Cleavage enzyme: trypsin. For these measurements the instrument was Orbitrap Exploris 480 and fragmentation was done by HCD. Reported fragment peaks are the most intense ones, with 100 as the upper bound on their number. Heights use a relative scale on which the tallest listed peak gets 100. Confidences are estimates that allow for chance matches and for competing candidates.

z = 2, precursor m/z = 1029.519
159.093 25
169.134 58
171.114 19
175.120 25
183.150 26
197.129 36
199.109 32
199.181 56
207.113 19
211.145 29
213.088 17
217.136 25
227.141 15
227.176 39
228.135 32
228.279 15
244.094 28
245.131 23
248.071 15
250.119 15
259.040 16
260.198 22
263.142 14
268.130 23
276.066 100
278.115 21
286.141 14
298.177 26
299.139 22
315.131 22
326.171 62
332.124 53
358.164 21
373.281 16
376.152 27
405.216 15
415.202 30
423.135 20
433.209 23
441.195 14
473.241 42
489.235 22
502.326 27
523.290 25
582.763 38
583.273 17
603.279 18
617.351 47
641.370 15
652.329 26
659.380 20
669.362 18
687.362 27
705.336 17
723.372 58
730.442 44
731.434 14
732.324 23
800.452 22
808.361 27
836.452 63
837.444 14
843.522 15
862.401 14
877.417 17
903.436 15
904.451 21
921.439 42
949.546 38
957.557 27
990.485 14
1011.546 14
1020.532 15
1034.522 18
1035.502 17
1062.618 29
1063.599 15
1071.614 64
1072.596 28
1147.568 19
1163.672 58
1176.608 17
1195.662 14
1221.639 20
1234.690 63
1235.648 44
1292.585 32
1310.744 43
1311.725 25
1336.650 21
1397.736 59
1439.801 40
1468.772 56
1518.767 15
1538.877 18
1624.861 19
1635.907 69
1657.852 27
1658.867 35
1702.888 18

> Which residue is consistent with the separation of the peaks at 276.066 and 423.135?
The gap equals 147.069 and corresponds to phenylalanine (F), which has a residue mass of 147.068.

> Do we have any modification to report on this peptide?
Yes, this peptide has carbamidomethylation on C2.

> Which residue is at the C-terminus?
Lysine (K).

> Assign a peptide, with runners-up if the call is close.
DC[+57.0215]FPVEFTLILAENYVK (confidence 99%)

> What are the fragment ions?
b2 at 276.066, y14 at 1635.907, y7 at 836.452, internal PVE at 326.171, y6 at 723.372, y10 at 1163.672, y11 at 1310.744, internal FPVE at 473.241, y12 at 1439.801, y8 at 949.546, y9 at 1062.618, y5 at 652.329, y4 at 523.290, internal AEN at 315.131, b3 at 423.135, a2 at 248.071

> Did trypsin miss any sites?
Zero.

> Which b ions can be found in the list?
b2 and b3.

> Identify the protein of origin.
Uncharacterized protein (101746510, A0A8R2DMK0), residues 92 to 108.

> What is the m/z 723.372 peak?
The peak at m/z 723.372 is assigned to y6, which represents the last 6 residues (AENYVK), charge 1+.